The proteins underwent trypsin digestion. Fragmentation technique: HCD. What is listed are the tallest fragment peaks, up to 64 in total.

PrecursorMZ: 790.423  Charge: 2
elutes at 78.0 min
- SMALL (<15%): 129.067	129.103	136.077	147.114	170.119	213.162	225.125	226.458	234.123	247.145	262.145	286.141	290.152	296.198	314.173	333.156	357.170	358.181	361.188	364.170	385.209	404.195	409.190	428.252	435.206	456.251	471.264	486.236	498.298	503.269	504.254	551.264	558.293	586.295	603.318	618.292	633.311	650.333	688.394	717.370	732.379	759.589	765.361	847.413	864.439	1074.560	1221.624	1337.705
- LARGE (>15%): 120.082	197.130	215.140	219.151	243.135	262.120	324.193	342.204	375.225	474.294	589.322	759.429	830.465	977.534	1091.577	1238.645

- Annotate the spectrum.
  y1 (147.114); y3 (375.225); y4 (474.294); y5 (589.322); y6 (688.394); y7 (759.429); y8 (830.465); y9 (977.534); y10 (1091.577); y11 (1238.645); y12 (1337.705); b2 (243.135); b3 (342.204); b5 (603.318); y1-H2O (129.103); y10-NH3 (1074.560); y11-NH3 (1221.624); b2-H2O (225.125); b3-H2O (324.193); b4-H2O (471.264); b5-NH3 (586.295); b6-H2O (732.379); a2 (215.140); internal IV (213.162); internal VF-CO (219.151); internal FN-CO (234.123); internal VF (247.145); internal FN (262.120); internal AVD (286.141); internal FAA (290.152); internal VDV (314.173); internal NFA (333.156); internal VFN (361.188); internal AVDV (385.209); internal NFAA (404.195); internal FNF (409.190); Imm-F (120.082)

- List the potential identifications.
  EIVFNFAAVDVLDK
Probability: 0.99
Other candidates: none close

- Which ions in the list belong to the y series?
  y1, y3, y4, y5, y6, y7, y8, y9, y10, y11 and y12.

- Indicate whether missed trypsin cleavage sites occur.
  No, none.

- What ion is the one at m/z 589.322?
  At m/z 589.322 the ion is y5, which denotes the last 5 residues (DVLDK), charge 1+.

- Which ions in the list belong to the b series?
  b2, b3 and b5.